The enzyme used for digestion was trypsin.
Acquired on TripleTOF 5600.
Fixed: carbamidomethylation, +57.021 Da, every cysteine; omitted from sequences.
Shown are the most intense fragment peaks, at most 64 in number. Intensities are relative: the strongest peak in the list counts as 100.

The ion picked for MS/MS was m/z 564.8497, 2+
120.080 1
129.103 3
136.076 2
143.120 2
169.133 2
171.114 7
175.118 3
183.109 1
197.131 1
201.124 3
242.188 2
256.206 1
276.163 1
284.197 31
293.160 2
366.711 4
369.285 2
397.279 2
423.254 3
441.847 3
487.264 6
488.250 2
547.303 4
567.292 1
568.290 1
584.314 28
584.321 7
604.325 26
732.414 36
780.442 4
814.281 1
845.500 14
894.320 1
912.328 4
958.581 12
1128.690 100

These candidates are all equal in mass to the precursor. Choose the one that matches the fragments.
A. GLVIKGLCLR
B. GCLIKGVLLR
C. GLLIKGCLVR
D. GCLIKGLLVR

Candidate C: GLLIKGCLVR. How many b and y ions does each candidate match? 3 for A, 1 for B, 11 for C and 1 for D.

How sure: secure
Annotation:
175.118: y1
547.303: y4
604.325: y5
732.414: y6
366.711: y6²⁺
845.500: y7
423.254: y7²⁺
958.581: y8
171.114: b2
284.197: b3
397.279: b4
143.120: a2
256.206: a3
369.285: a4
1128.690: parent
242.188: int. IK